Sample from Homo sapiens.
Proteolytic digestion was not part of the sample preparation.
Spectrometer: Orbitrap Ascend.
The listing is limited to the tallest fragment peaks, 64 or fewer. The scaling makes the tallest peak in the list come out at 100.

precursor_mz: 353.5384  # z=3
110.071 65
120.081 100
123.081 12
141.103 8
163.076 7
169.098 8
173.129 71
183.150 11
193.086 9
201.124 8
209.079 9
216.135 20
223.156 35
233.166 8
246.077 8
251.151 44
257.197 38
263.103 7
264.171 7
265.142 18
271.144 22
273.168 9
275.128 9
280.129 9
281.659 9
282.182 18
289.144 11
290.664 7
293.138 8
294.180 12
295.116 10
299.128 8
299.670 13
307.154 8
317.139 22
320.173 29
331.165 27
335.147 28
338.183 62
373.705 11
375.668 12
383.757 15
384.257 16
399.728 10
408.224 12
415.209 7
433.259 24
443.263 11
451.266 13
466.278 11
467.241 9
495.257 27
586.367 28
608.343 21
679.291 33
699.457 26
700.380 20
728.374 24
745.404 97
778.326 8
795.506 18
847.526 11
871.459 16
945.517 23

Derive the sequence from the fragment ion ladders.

At charge 3+, a precursor m/z of 353.5384 gives a neutral mass of 1057.593 Da.

y ladder (C-terminus first), start = water + proton (19.018):
y2 280.129: +261.111 = maybe F + N; order not shown
y3 408.224: +128.095 = K
y4 495.257: +87.033 = S
y5 608.343: +113.086 = L/I
y6 745.404: +137.061 = H
y8 945.517: +200.113 = maybe L/I + S, or T + V; order not shown
End of the y ladder to MH+: 113.08 = L/I

b ladder, read from the N-terminal end, beginning with a proton (1.007):
b2 201.124: +200.117 = maybe L/I + S, or T + V; order not shown
b4 451.266: +250.142 = maybe H + L/I; order not shown

Joining the ladders at b 201.124 and y 945.517: 87.03 = S
Joining the ladders at b 201.124 and y 745.404: 113.08 = L/I

The steps fix LSLHLSK(261.111 Da), where a mass stands for residues that they leave open. L stands for leucine or isoleucine, which have the same mass.

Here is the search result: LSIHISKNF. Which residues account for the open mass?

261.111: NF, 261.111 by calculation
Total: 1057.592 Da calculated, 1057.593 Da from the precursor.

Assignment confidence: firm
Peak assignments:
y(2)	280.129
y(3)	408.224
y(4)	495.257
y(5)	608.343
y(6)	745.404
y(8)	945.517
b(2)	201.124
b(4)	451.266
y(2)-NH3	263.103
y(6)-NH3	728.374
b(4)-H2O	433.259
a(2)	173.129
int. SIH-H2O	320.173
int. SIH	338.183
int. ISKN	443.263
int. HISK	466.278
Imm-H	110.071
Imm-F	120.081